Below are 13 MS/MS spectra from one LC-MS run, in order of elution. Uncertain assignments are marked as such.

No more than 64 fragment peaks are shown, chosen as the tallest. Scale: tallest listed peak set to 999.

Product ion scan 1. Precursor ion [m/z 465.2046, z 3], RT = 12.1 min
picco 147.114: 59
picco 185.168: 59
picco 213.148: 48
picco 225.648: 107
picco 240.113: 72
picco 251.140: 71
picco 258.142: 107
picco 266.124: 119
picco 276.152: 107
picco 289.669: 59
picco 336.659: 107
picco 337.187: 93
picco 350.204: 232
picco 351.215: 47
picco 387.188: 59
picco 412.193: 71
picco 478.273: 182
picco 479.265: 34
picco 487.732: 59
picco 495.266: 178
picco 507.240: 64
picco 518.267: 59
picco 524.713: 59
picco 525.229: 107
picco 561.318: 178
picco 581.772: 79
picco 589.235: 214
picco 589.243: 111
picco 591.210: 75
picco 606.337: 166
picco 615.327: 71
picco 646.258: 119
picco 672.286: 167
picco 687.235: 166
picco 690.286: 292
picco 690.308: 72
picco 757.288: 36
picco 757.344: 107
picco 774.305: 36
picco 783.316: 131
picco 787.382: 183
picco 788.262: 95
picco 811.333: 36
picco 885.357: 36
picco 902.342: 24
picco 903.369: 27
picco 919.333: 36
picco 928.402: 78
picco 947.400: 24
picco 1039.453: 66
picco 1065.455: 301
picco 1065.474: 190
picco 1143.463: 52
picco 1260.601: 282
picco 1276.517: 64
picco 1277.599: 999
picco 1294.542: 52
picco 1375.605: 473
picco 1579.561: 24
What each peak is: y1 +K (147.11) | y2 +E (276.15) | y5 +S(+79.97)DE (687.24) | y6 +T (788.26) | y11 (1294.54) | b5 (478.27) | b6 +Q (606.34) | y2-H2O (258.14) | y3-H2O (387.19) | y5-H3PO4 (589.24) | y6-H3PO4 (690.29) | y11-H2O (1276.52) | a2 (185.17) | HGA internal (266.12)
Putative IDs:
1. VLHGAQTS(+79.97)DEEK (0.95)
Modifications: phosphorylation on S8
Formula: C54H89N16O25P
Cleavages seen: 6 of 11
Stretches of unproven order: L2-A5, S8-E10

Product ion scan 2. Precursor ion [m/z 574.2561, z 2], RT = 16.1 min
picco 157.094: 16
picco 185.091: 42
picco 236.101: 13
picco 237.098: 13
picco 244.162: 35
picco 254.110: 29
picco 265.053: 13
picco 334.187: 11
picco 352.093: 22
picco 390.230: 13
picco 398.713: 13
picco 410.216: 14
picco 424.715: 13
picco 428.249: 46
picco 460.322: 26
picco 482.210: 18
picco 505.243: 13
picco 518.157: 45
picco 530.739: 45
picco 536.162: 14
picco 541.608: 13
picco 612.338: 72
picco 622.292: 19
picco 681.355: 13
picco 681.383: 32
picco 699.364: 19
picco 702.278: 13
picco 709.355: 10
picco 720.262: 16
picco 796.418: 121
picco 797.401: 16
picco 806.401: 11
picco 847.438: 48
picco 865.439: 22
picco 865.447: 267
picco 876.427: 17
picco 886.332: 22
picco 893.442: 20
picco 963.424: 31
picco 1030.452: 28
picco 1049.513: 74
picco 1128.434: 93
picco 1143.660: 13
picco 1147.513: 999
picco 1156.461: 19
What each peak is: y2 +PK (244.16) | y4 +PS (428.25) | y6 +PS (612.34) | y7 +S (699.36) | y8 +P (796.42) | y8^2+ (398.71) | y9 +S(+79.97) (963.42) | y9^2+ (482.21) | y10^2+ +P (530.74) | b2 +SP (185.09) | b3 +S(+79.97) (352.09) | b7 (720.26) | y7-H2O (681.36) | y9-H3PO4 (865.44) | b3-H3PO4 (254.11) | b5-H2O (518.16) | b7-H3PO4 (622.29) | b9-H2O (886.33) | a2 (157.09)
Putative IDs:
1. SPS(+79.97)PSPSPSPK (0.99)
Modifications: phosphorylation on S3
Formula: C46H75N12O20P
Cleavages seen: 7 of 10
Stretches of unproven order: P6-S7, P8-S9, P10-K11

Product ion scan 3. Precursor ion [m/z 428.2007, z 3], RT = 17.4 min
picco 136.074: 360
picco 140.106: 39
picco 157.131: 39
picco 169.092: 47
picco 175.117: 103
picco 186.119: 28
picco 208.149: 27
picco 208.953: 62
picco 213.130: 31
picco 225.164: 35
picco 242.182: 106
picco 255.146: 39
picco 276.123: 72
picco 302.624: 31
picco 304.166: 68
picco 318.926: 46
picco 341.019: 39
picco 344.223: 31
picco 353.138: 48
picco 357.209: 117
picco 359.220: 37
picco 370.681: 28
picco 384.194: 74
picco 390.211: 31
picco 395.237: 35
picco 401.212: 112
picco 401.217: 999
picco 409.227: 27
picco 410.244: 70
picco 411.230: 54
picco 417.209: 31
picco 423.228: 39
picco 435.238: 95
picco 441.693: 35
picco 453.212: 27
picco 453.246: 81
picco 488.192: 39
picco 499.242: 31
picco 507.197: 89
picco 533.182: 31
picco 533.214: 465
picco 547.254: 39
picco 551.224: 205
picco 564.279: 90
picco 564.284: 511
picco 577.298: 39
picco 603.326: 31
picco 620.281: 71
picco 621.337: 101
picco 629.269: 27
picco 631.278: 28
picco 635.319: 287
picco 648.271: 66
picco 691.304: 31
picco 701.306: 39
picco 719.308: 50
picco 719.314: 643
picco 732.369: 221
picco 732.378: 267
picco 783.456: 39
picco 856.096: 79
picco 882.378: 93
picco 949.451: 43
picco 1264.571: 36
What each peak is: y1 +R (175.12) | y2 +E (304.17) | y3 +P (401.21) | y4 +Y (564.28) | y5 +A (635.32) | y6 +P (732.37) | y7^2+ +T (417.21) | b5 (551.22) | b6 +P (648.27) | b7 +A (719.31) | b8 +Y (882.38) | b8^2+ (441.69) | y3-NH3 (384.19) | y4-NH3 (547.25) | b3-H3PO4 (255.15) | b5-H3PO4 (453.25) | b5-H2O (533.21) | b7-H3PO4 (621.34) | b7-H2O (701.31) | a6 (620.28) | Imm-Y (136.07)
Putative IDs:
1. KGS(+79.97)PTPAYPER (0.98)
Modifications: phosphorylation on S3
Formula: C53H84N15O20P
Cleavages seen: 7 of 10
Stretches of unproven order: K1-P4

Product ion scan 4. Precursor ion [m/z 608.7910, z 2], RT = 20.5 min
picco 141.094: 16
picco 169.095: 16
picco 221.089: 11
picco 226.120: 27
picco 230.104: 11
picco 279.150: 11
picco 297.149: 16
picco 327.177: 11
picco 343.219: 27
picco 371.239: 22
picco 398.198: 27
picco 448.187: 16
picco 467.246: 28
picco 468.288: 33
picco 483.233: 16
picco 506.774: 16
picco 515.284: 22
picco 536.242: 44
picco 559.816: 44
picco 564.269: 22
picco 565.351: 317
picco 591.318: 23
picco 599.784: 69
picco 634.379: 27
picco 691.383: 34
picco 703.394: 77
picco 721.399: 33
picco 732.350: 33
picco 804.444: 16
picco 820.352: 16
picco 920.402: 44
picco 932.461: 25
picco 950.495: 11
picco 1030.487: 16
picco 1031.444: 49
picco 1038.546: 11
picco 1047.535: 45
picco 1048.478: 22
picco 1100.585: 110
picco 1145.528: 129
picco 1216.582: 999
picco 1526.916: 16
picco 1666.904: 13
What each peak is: y3 +PVR (371.24) | y4 +P (468.29) | y5 +P (565.35) | y6 +S(+79.97) (732.35) | y9 +QTS (1048.48) | y10 +P (1145.53) | b2 +AP (169.10) | b4 +QT (398.20) | y6-H3PO4 (634.38) | y7-H3PO4 (721.40) | y9-H3PO4 (950.50) | y9-H2O (1030.49) | y9-NH3 (1031.44) | y10-H2O^2+ (564.27) | b3-H2O (279.15) | prec-H2O^2+ (599.78)
Putative IDs:
1. APQTSS(+79.97)PPPVR (0.90)
2. APQTS(+79.97)SPPPVR (0.05)
Modifications: phosphorylation on S6
Formula: C49H82N15O19P
Cleavages seen: 7 of 10
Stretches of unproven order: Q3-T4, P9-R11

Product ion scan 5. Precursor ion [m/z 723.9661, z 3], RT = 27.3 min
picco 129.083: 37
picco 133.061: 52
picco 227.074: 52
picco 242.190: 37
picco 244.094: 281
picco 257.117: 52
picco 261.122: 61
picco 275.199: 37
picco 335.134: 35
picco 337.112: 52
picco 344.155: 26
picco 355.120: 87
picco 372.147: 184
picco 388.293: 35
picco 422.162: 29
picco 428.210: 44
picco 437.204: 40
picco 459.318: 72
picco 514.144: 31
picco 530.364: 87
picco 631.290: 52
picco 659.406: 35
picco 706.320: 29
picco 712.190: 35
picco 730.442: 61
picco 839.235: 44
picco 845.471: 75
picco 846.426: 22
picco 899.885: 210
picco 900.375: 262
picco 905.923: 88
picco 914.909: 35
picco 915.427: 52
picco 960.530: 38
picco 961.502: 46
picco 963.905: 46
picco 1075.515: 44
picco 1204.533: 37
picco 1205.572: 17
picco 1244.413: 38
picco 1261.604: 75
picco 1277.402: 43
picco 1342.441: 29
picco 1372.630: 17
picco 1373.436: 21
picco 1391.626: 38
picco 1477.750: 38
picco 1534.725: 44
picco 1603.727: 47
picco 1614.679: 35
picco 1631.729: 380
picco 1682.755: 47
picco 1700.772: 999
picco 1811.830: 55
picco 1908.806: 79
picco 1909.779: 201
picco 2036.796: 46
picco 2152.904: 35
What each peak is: y3 +LKK (388.29) | y5 +AA (530.36) | y6 +E (659.41) | y7 +A (730.44) | y8 +D (845.47) | y10 +DD (1075.52) | y12 +GE (1261.60) | y12^2+ (631.29) | y17^2+ (899.89) | y18^2+ +Q (963.91) | b2 +DQ (244.09) | b3 +Q (372.15) | y13-H2O (1372.63) | y16-H3PO4 (1603.73) | y17-H3PO4 (1700.77) | y18-H2O (1908.81) | y18-NH3 (1909.78) | y18-H3PO4^2+ (914.91) | b3-NH3 (355.12) | b13-H3PO4 (1342.44) | a3 (344.16)
Putative IDs:
1. DQQPS(+79.97)GSEGEDDDAEAALKK (0.65)
2. DQQPSGS(+79.97)EGEDDDAEAALKK (0.35)

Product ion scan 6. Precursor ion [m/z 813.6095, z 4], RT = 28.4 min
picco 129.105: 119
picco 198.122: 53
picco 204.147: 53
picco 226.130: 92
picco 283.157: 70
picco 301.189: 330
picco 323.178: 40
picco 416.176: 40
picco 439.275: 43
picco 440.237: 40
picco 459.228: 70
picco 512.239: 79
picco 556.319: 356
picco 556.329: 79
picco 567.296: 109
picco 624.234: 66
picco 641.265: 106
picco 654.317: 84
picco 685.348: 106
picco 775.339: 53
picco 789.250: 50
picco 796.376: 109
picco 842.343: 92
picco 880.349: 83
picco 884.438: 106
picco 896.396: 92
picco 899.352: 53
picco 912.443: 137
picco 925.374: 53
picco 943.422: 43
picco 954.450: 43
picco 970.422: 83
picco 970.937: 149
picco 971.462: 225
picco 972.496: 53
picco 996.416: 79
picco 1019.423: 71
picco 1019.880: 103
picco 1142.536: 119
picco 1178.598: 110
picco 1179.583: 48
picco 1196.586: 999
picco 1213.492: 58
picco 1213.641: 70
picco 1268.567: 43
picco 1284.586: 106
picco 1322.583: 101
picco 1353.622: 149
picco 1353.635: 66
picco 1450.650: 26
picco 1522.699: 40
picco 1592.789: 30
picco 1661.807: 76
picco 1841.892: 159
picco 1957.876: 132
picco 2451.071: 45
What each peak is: y3 +PGK (301.19) | y6 +PSA (556.32) | y7 +E (685.35) | y9 +AQ (884.44) | y10 +S (971.46) | y12 +PQ (1196.59) | b5 (439.28) | b9 (912.44) | b11 +ET (1142.54) | b13 +AA (1284.59) | y8-NH3 (796.38) | y10-NH3 (954.45) | y12-H2O (1178.60) | y12-NH3 (1179.58) | y20-H3PO4^2+ (970.94) | b10-H2O^2+ (512.24) | b14-H3PO4 (1353.62) | b20-H3PO4 (1957.88) | b20-H2O^2+ (1019.42) | AQSE internal (416.18)
Putative IDs:
1. AKPAAQSEEETAAS(+79.97)PAAS(+79.97)PTPQSAQEPSAPGK (0.75)
2. AKPAAQSEEETAASPAAS(+79.97)PT(+79.97)PQSAQEPSAPGK (0.10)
3. AKPAAQSEEETAAS(+79.97)PAASPT(+79.97)PQSAQEPSAPGK (0.05)

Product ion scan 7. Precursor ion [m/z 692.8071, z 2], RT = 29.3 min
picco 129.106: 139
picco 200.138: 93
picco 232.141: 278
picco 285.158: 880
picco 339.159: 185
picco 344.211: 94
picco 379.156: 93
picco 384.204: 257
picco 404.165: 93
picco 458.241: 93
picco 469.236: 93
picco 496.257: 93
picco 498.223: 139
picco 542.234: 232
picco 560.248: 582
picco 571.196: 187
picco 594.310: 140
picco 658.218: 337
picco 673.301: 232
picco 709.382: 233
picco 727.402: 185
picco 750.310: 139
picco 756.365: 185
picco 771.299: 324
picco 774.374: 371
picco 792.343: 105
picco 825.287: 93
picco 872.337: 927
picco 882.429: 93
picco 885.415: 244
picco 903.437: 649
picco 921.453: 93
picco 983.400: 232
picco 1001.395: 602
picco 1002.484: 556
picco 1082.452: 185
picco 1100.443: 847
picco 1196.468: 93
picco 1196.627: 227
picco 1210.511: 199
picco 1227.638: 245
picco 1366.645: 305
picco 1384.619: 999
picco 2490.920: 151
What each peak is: y2 +GR (232.14) | y5 +S(+79.97)GD (571.20) | y6 +S (658.22) | y7 +I (771.30) | y8 +T (872.34) | y9 +E (1001.40) | y10 +V (1100.44) | b3 +GVQ (285.16) | b7 (727.40) | b12 (1210.51) | y6-H3PO4 (560.25) | y8-H3PO4 (774.37) | y9-H2O (983.40) | y10-H3PO4 (1002.48) | y10-H2O (1082.45) | b7-H2O (709.38) | prec (1384.62)
Putative IDs:
1. GVQVETISS(+79.97)GDGR (0.90)
2. GVQVETIS(+79.97)SGDGR (0.05)
Modifications: phosphorylation on S9
Formula: C52H90N17O25P
Cleavages seen: 8 of 12
Stretches of unproven order: G1-Q3, S9-D11

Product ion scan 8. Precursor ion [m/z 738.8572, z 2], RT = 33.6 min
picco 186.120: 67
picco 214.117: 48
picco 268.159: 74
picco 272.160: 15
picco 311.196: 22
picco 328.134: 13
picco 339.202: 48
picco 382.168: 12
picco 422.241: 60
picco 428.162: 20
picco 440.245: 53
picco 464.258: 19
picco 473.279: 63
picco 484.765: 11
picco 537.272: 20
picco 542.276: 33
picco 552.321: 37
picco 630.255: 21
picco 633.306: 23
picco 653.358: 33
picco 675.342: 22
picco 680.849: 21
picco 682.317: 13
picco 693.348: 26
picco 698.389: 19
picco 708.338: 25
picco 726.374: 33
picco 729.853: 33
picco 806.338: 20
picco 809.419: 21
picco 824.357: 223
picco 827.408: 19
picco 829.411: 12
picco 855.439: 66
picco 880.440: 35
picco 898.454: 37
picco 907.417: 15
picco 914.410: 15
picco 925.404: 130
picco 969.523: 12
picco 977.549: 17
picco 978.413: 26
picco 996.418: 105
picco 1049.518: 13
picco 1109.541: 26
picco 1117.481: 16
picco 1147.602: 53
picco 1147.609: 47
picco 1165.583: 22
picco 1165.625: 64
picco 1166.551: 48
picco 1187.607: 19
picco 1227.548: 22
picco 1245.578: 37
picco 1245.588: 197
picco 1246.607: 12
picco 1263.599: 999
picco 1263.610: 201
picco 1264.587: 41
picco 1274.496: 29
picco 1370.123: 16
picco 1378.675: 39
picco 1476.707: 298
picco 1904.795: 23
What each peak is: y4 (473.28) | y7 +PSS(+79.97) (824.36) | y8 +T (925.40) | y10 +LA (1109.54) | y11 +G (1166.55) | y12 +P (1263.60) | b2 +NV (214.12) | b6 (552.32) | b7 +T (653.36) | y7-H3PO4 (726.37) | y7-H2O (806.34) | y9-H3PO4 (898.45) | y9-H2O (978.41) | y12-H3PO4 (1165.63) | y12-H2O (1245.59) | b5-NH3 (464.26) | a2 (186.12) | prec-H2O^2+ (729.85) | prec (1476.71) | PGLA internal (339.20)
Putative IDs:
1. NVPGLATPSS(+79.97)PTQK (0.85)
2. NVPGLATPS(+79.97)SPTQK (0.10)
Modifications: phosphorylation on S10
Formula: C60H102N17O24P
Cleavages seen: 6 of 13
Stretches of unproven order: N1-V2, L5-A6, P8-S10, P11-K14

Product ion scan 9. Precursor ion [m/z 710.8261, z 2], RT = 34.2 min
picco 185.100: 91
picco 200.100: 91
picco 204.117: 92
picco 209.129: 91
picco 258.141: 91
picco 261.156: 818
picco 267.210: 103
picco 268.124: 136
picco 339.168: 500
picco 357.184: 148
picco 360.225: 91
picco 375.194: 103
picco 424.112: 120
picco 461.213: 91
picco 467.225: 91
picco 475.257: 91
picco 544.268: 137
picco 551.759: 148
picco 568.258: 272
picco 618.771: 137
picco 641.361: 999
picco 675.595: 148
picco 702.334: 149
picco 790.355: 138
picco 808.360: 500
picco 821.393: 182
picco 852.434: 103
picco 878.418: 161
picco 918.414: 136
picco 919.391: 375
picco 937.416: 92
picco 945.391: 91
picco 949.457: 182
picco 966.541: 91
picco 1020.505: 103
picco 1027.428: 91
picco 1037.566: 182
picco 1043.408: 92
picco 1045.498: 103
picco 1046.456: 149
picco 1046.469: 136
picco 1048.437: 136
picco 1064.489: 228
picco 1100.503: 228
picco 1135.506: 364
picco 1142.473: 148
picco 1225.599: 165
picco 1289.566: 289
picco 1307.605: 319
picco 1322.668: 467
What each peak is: y3 +GGK (261.16) | y4 +V (360.23) | y7 +PPS (641.36) | y8 +S(+79.97) (808.36) | y10 +QQ (1064.49) | y11 +A (1135.51) | y11^2+ (568.26) | y13 +AT (1307.61) | y8-H2O (790.36) | y9-H2O (918.41) | y9-NH3 (919.39) | y10-H2O (1046.47) | b3-H2O (268.12) | b4-H2O (339.17) | b5-H2O (467.23) | b10-H2O (1043.41) | b11-H2O (1142.47) | a3 (258.14)
Putative IDs:
1. (+42.01)-AATAQQS(+79.97)PPSVGGK (0.99)
Modifications: acetylation on the N-terminus and phosphorylation on S7
Formula: C56H94N17O24P
Cleavages seen: 7 of 13
Stretches of unproven order: A2-T3, P8-S10, G12-K14

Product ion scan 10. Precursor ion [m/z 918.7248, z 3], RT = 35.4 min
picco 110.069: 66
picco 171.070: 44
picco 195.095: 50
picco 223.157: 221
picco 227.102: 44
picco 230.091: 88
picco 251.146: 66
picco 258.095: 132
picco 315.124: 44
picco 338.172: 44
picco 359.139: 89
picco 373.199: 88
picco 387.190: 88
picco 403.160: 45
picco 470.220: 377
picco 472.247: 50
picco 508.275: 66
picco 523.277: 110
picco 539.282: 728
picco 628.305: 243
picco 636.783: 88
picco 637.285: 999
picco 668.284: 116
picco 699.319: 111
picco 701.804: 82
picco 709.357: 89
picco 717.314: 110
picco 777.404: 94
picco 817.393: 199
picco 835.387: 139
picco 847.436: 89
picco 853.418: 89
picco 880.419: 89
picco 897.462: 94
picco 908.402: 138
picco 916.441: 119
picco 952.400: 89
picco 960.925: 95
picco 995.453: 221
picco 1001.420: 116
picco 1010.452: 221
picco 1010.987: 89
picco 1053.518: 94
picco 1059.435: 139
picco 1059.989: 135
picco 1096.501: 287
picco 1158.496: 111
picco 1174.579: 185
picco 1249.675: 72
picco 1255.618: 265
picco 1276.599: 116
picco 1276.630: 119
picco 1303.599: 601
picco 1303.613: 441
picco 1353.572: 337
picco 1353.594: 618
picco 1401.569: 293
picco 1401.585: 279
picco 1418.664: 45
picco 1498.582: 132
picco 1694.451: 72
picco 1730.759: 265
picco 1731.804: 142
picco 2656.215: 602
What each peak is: y8 (908.40) | y9 +S (995.45) | y10 +T (1096.50) | y12 +PC(+57.02) (1353.57) | y18^2+ (1059.44) | b2 +HI (251.15) | b10^2+ (636.78) | b11 +E (1401.59) | y5-H3PO4 (539.28) | y9-H3PO4 (897.46) | y12-H3PO4 (1255.62) | y12-H3PO4^2+ (628.31) | y12-H2O^2+ (668.28) | b9-H3PO4^2+ (523.28) | b10-H3PO4 (1174.58) | b11-H3PO4 (1303.61) | b17-H3PO4^2+ (960.93) | b17-NH3^2+ (1001.42) | b18-H3PO4^2+ (1010.45) | a2 (223.16) | PC(+57.02)T internal (359.14) | KEE internal (387.19) | Imm-H (110.07)
Putative IDs:
1. HIKEEPLS(+79.97)EEEPC(+57.02)TSTAVPS(+79.97)PEK (0.90)
Modifications: phosphorylation on S8, carbamidomethylation on C13 and phosphorylation on S20
Formula: C110H178N28O48P2S
Cleavages seen: 7 of 22
Stretches of unproven order: H1-I2, K3-E5, P6-E10, P12-C13, T16-K23

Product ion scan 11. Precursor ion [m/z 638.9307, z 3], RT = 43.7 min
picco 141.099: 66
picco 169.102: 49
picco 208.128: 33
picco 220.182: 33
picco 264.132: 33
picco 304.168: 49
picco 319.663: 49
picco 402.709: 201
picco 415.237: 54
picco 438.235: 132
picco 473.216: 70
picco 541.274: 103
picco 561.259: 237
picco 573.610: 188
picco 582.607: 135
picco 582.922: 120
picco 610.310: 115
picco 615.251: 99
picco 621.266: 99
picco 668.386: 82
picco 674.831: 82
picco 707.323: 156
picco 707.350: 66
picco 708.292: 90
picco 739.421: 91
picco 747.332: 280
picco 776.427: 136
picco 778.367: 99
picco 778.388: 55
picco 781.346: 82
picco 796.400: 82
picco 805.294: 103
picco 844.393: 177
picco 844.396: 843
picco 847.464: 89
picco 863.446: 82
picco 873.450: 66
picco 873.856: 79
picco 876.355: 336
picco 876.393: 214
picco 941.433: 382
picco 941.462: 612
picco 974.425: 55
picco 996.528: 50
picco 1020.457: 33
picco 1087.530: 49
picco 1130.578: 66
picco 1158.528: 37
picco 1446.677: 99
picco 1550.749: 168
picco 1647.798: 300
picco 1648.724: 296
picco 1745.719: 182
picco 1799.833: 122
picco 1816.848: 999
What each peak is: y4 (561.26) | y5 +W (747.33) | y6 +P (844.40) | y7 +P (941.46) | y13^2+ (873.86) | y14^3+ +P (615.25) | b5^2+ (264.13) | y11-H3PO4 (1446.68) | y12-H3PO4^2+ (781.35) | y13-H3PO4 (1648.72) | b8-H3PO4 (876.36)
Putative IDs:
1. APSDRS(+79.97)LS(+79.97)PPWEQER (0.95)
Modifications: phosphorylation on S6 and phosphorylation on S8
Formula: C75H117N23O32P2
Cleavages seen: 7 of 14
Stretches of unproven order: S3-R5, S6-S8, E12-R15

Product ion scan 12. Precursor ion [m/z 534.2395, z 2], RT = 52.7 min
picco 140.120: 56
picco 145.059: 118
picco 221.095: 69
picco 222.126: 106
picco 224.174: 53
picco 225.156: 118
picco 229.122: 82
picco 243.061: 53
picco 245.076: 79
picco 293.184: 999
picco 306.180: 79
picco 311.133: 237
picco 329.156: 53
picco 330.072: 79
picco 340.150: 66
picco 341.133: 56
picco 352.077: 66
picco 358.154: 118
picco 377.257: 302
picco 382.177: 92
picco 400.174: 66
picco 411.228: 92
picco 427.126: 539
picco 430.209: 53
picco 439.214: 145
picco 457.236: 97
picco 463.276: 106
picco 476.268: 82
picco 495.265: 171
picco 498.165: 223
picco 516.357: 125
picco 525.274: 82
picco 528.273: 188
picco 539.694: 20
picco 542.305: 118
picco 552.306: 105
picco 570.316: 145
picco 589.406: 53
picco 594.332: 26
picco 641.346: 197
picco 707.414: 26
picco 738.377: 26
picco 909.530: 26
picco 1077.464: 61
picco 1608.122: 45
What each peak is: y3 +SS(+79.97)G (330.07) | y4 +P (427.13) | y5 +A (498.17) | b2 +ED (245.08) | b3 +L (358.15) | b4 +V (457.24) | b5 +L (570.32) | b6 +A (641.35) | y2-H3PO4 (145.06) | b3-H2O (340.15) | b4-H2O (439.21) | b5-H2O (552.31)
Putative IDs:
1. EDLVLAPSS(+79.97)G (0.70)
2. EDLVLAPS(+79.97)SG (0.30)

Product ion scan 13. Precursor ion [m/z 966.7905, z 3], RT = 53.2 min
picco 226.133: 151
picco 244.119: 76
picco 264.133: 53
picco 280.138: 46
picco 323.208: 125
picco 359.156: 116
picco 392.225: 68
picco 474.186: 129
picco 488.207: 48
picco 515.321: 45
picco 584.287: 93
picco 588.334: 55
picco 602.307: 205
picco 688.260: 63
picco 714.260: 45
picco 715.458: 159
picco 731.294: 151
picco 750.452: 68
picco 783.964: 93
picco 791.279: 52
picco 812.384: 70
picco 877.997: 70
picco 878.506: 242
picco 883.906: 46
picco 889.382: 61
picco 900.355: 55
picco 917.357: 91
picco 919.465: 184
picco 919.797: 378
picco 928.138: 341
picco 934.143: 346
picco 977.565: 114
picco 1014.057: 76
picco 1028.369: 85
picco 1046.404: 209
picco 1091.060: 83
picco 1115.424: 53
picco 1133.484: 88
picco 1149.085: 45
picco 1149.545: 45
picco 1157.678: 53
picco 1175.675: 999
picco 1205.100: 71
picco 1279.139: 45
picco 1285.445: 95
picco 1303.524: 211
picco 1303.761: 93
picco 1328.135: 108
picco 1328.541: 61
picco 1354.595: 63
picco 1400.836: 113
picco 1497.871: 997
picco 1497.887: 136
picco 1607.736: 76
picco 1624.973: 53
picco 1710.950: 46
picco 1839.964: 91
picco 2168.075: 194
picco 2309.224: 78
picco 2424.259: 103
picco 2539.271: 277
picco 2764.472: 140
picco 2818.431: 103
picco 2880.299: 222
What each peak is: y5 (515.32) | y7 +IS (715.46) | y8 +Y (878.51) | y9 +V (977.57) | y11 +PT (1175.68) | y11^2+ (588.33) | y12 +K (1303.76) | y13 +P (1400.84) | y14 +P (1497.87) | y19 (2168.08) | y20^2+ +E (1149.09) | y23^2+ +DDQ (1328.14) | b3 +DKD (359.16) | b4 +D (474.19) | b6 +QE (731.29) | b7 +W (917.36) | b8 +E (1046.40) | y11-H2O (1157.68) | y15-H3PO4^2+ (783.96) | y17-H3PO4^2+ (878.00) | y23-H3PO4^2+ (1279.14) | b6-NH3 (714.26) | b7-NH3 (900.36) | b9-H2O (1115.42) | b11-H3PO4 (1303.52) | prec-H3PO4^3+ (934.14) | PPK internal (323.21)
Putative IDs:
1. DKDDQEWESTS(+79.97)PPKPTVYISGVIAR (0.85)
2. DKDDQEWES(+79.97)TSPPKPTVYISGVIAR (0.15)
Modifications: phosphorylation on S11
Formula: C124H193N32O46P
Cleavages seen: 15 of 24
Stretches of unproven order: D1-K2, S9-S11, P15-T16, I19-S20, G21-R25

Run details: This sample is of Rattus rattus origin. Liver subcellular fractionation (homogenate supernatant, membrane, cytosol); phosphopeptide enrichment; SWATH and data-dependent acquisition on a TripleTOF 5600. The sample: material: liver. The digest was prepared with trypsin. The data come from TripleTOF 5600.